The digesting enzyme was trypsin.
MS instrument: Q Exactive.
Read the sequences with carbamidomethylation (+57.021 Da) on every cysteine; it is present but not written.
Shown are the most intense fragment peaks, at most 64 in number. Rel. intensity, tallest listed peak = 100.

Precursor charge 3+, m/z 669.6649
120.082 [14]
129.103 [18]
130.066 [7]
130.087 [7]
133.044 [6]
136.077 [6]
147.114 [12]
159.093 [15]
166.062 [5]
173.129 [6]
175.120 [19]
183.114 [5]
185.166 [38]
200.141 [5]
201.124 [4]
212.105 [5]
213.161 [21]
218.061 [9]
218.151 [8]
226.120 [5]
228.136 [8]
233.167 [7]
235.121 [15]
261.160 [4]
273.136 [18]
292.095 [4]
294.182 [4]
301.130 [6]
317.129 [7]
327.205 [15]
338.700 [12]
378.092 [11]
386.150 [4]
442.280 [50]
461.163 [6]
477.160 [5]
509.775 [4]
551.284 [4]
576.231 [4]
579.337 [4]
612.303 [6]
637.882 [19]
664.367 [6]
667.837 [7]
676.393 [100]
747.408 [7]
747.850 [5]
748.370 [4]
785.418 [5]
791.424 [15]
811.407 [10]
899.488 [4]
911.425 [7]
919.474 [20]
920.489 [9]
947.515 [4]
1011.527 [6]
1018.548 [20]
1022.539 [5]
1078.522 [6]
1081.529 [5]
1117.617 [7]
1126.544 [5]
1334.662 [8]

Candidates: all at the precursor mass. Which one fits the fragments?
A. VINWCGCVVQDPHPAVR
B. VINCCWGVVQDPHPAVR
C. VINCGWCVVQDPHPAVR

A (VINWCGCVVQDPHPAVR). Matched b and y ions: 15 for A, 12 for B and 12 for C.

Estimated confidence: very high
Assigned peaks:
- 175.120: y(1)
- 442.280: y(4)
- 579.337: y(5)
- 676.393: y(6)
- 338.700: y(6)++
- 791.424: y(7)
- 919.474: y(8)
- 1018.548: y(9)
- 509.775: y(9)++
- 1117.617: y(10)
- 1334.662: y(12)
- 667.837: y(12)++
- 747.850: y(13)++
- 213.161: b(2)
- 327.205: b(3)
- 185.166: a(2)
- 200.141: int. IN-CO
- 218.061: int. CG
- 228.136: int. IN
- 235.121: int. PH
- 273.136: int. NW-CO
- 301.130: int. NW
- 317.129: int. GCV
- 378.092: int. CGC
- 461.163: int. NWC
- 477.160: int. CGCV
- 133.044: immonium C(cam)
- 159.093: immonium W